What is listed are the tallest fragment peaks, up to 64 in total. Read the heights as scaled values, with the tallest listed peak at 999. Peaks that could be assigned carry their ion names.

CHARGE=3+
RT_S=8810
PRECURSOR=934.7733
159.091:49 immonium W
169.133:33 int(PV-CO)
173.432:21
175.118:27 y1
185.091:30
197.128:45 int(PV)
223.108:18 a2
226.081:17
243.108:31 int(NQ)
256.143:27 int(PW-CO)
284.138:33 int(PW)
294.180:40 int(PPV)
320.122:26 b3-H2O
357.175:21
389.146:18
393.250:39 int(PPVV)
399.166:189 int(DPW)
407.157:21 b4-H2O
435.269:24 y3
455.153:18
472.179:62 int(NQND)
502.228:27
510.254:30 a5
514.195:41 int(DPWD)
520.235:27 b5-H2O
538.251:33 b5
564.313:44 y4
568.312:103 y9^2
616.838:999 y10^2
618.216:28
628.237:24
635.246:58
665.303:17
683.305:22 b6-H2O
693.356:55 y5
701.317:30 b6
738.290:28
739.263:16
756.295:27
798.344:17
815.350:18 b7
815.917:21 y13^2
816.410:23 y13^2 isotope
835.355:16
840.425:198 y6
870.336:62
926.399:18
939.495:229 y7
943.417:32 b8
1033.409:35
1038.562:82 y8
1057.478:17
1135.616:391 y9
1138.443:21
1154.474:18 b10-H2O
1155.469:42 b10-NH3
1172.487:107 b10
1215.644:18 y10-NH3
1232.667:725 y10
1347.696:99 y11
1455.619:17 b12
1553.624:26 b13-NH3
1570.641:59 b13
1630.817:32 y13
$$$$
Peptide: YSSSLYNQNDPWDPPVVFEEFLR
Posterior probability: 99%
Precursor mass error: +0.3 ppm
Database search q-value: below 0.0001
Measured neutral mass: 2801.298 Da

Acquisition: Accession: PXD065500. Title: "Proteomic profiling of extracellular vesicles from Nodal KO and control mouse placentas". The sample material stems from Mus musculus. Sample details: material: placental extracellular vesicles; time: embryonic day 10.5; extract: size exclusion chromatography EVs, gel band. Cleavage enzyme: trypsin. Acquired on Orbitrap Fusion.